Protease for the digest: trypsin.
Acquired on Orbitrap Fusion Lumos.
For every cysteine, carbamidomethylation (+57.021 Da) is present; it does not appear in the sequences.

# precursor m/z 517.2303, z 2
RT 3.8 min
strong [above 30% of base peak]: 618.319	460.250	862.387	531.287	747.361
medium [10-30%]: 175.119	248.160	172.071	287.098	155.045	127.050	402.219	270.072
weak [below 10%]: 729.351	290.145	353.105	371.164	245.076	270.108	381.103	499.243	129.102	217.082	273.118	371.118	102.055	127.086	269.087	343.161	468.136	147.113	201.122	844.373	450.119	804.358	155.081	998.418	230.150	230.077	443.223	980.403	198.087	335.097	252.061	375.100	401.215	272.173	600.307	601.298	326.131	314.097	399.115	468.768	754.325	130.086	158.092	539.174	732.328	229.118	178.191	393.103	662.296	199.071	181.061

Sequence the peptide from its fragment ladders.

The precursor at m/z 517.2303, charge 2+, has a neutral mass of 1032.446 Da.

y ladder, read from the C-terminal end, beginning with water plus a proton (19.018):
y1 175.119: +156.101 = R
y2 290.145: +115.026 = D
y4 460.250: +170.105 = a gap consistent with A + V, or G + L/I
y5 531.287: +71.037 = A
y6 618.319: +87.032 = S
y7 747.361: +129.042 = E
y8 862.387: +115.026 = D
MH+ - last y ion: 171.07 = a gap consistent with G + N

We read the b series from the N-terminus, starting from a proton (1.007):
b2 172.071: +171.064 = a gap consistent with G + N
b3 287.098: +115.027 = D

Sequence with mass gaps: <gap 171.064>DESA<gap 170.105>DR.

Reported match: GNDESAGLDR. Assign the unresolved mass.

The gap of 171.064 is GN, calculated 171.064.
The gap of 170.105 is GL, calculated 170.106.
Calculated mass 1032.447 Da; observed 1032.446 Da.

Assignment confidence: 99%
Fragment matches: 175.119: y1, 290.145: y2, 460.250: y4, 531.287: y5, 618.319: y6, 747.361: y7, 862.387: y8, 172.071: b2, 287.098: b3, 158.092: y1-NH3, 273.118: y2-NH3, 443.223: y4-NH3, 600.307: y6-H2O, 601.298: y6-NH3, 729.351: y7-H2O, 844.373: y8-H2O, 155.045: b2-NH3, 269.087: b3-H2O, 270.072: b3-NH3, 399.115: b4-NH3, 199.071: internal ES-H2O, 201.122: internal LD-CO, 217.082: internal ES, 229.118: internal LD, 230.077: internal ND, 245.076: internal DE, 102.055: immonium E